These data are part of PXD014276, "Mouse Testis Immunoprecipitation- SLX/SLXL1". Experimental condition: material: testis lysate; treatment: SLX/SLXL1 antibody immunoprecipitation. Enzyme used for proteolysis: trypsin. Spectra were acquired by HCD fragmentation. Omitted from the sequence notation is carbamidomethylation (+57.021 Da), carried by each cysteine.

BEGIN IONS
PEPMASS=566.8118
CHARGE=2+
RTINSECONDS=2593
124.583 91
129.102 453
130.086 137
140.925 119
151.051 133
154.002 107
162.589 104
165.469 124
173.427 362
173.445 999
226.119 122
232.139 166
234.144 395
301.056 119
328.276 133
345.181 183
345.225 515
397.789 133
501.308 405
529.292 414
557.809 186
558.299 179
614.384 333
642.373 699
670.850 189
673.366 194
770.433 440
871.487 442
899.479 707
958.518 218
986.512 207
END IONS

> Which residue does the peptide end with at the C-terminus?
Lysine, K.

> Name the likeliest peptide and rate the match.
RVCLIQESK
Match confidence: 0.99

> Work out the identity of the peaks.
y2: 234.144
b4: 529.292
b5: 642.373
b6: 770.433
b7: 899.479
b8: 986.512
y1-H2O: 129.102
y1-NH3: 130.086
y3-H2O: 345.181
a5: 614.384
a7: 871.487
a8: 958.518
precursor-H2O 2+: 557.809
precursor-NH3 2+: 558.299

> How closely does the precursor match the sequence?
The m/z should be 566.8108 in theory, so the error is +1.8 ppm.

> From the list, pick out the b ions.
b4, b5, b6, b7 and b8.